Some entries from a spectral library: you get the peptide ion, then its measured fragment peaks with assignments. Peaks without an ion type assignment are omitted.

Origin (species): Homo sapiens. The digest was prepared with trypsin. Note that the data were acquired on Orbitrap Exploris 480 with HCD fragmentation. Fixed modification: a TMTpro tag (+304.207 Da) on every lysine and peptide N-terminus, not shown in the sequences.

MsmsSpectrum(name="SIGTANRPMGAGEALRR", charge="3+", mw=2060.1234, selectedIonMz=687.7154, mz=np.array([175.1190, 112.0870, 942.4875, 1040.5325, 682.3753, 158.0924, 392.2470, 157.1085, 935.9899, 682.0403, 773.9012, 1057.5566, 515.3398, 809.4211, 663.3989, 935.4898, 305.2145, 865.9588, 502.7946, 734.4359, 562.3516, 505.3315, 498.3148, 254.1612]), h=np.array([999, 119, 100, 69, 63, 60, 54, 54, 51, 43, 41, 38, 36, 35, 34, 34, 32, 30, 29, 28, 25, 24, 23, 23]), ann=["y1", "imm(R-NH3)", "y9-H2O", "y10-NH3", "parent-NH3+++ iso1", "y1-NH3", "b1", "y1-H2O", "b16-NH3++ iso1", "parent-NH3+++", "b13++", "y10", "y4", "b14++", "b4", "b16-NH3++", "cleaved tag", "b15++", "b7++", "b5", "b3", "b2", "y4-NH3", "internal RP"])
Certainty: confident, 99%